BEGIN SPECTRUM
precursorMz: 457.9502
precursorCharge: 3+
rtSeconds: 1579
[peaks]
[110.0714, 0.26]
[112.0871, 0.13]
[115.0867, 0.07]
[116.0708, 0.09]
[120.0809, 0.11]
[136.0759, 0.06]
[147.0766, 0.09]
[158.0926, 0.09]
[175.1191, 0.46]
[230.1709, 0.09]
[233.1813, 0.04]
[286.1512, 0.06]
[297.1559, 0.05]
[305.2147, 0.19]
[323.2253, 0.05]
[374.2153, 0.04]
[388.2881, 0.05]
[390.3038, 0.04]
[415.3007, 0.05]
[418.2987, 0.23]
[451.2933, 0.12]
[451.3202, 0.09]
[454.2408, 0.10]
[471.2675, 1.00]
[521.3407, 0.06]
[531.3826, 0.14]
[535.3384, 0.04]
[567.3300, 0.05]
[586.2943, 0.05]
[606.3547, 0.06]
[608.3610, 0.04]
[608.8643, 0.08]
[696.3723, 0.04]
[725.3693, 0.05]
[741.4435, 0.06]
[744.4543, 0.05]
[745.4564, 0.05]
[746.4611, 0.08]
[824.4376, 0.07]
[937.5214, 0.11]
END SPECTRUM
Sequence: (tmtpro)-LLVRDPAQR
Chance of being right: 99%
Other contenders: nothing close
PTMs: a TMTpro tag on the N-terminus | Mass error: -2.3 ppm | Explained intensity: 65% | Cleavages seen: 7 of 8 | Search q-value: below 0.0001 | Protein's organism: Homo sapiens | Order taken from the database: V3-R4
Annotation:
- 471.2675: y4
- 175.1191: y1
- 418.2987: b1
- 305.2147: intact tag
- 531.3826: b2
- 112.0871: imm. R-NH3
- 451.2933: b5++
- 937.5214: y8-NH3
- 454.2408: y4-NH3
- 158.0926: y1-NH3
- 824.4376: y7-NH3
- 286.1512: y2-NH3
- 725.3693: y6-NH3
- 297.1559: PAQ internal
- 586.2943: y5
- 390.3038: a1
- 535.3384: b7++
- 374.2153: y3

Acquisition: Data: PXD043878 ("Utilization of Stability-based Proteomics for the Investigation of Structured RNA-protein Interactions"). Origin (species): Homo sapiens. Experimental condition: strain: LNCaP; material: nuclear lysate. Proteolysis was carried out with trypsin. Setup: Orbitrap Exploris 480, HCD.